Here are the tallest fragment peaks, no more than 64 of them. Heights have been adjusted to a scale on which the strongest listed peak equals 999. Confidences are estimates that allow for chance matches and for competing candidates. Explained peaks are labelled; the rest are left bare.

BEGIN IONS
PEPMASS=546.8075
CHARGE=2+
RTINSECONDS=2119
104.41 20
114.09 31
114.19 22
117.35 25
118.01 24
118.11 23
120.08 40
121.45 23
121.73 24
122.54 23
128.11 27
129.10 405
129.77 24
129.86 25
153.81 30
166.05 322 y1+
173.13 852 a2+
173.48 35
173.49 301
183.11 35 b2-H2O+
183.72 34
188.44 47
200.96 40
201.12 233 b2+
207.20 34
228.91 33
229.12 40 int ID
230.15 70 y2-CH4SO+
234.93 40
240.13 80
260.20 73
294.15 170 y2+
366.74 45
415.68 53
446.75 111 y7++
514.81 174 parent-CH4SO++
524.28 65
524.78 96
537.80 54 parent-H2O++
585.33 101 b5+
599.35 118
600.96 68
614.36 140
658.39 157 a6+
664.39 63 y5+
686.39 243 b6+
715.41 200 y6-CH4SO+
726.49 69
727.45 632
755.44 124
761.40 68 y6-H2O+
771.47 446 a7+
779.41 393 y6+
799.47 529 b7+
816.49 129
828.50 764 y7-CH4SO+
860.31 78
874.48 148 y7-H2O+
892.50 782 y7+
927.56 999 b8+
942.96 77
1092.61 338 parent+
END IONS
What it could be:
  SLIDRTIKM(ox): 99%
Molecular formula: C46H85N13O15S | Calculated mass: 1091.6009 Da | Explained intensity: 70% | Protein match: Transmembrane protein 209 (TMEM209, Q96SK2)

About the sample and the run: Species sampled: Homo sapiens. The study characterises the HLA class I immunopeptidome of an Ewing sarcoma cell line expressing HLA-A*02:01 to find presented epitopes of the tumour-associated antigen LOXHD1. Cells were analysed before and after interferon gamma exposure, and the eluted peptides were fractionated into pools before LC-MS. Sample details: run type: fraction series; strain: SK-N-MC expressing HLA-A*02:01; material: cells; health: Ewing sarcoma; treatment: untreated; extract: HLA class I peptides (bb7.2 immunoprecipitation); fraction: 10. The experiment did not involve protease digestion of the sample. Spectrometer: Orbitrap Fusion.